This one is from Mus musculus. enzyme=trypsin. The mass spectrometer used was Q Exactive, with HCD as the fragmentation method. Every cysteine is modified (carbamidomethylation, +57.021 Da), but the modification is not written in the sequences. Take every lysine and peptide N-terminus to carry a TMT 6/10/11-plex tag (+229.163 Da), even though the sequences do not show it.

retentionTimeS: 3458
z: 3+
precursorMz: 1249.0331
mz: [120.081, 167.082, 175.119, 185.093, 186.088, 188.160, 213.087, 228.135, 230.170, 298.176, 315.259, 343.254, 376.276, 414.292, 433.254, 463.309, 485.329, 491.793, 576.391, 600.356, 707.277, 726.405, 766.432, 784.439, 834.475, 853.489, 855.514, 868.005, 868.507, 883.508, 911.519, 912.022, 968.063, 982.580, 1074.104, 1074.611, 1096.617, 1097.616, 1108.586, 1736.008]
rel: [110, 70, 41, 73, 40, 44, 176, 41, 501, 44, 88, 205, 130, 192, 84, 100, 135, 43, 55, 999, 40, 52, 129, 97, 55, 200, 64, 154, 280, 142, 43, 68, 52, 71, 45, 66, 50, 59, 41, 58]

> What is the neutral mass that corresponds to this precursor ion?
3744.077 Da, where the mass equals 3 times (m/z − 1.00728).

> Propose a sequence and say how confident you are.
  LAADPSVVNLGQGFPDISPPSYVKEELSK | high, 99%

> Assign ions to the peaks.
imm. F = 120.081, int(PS-H2O) = 167.082, int(PS) = 185.093, int(GQ) = 186.088, int(DP) = 213.087, int(NL) = 228.135, intact tag = 230.170, int(ISP) = 298.176, a(1) = 315.259, b(1) = 343.254, y(1) = 376.276, b(2) = 414.292, y(2) = 463.309, b(3) = 485.329, y(3) = 576.391, b(4) = 600.356, b(6)-H2O = 766.432, b(6) = 784.439, y(5) = 834.475, a(7) = 855.514, y(11)++ = 868.005, y(11)++ isotope = 868.507, b(7) = 883.508, y(12)++ = 911.519, y(12)++ isotope = 912.022, y(13)++ = 968.063, b(8) = 982.580, y(15)++ = 1074.104, y(15)++ isotope = 1074.611, b(9) = 1096.617, b(9) isotope = 1097.616

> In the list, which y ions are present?
y1, y2, y3, y5, y11, y12, y13 and y15.

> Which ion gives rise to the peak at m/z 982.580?
m/z 982.580 is labelled b(8), which refers to the first 8 residues (LAADPSVV), charge 1+.

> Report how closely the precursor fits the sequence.
The calculated value is m/z 1249.0271, and the resulting error is +4.8 ppm.

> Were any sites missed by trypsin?
After K24; 1 in total.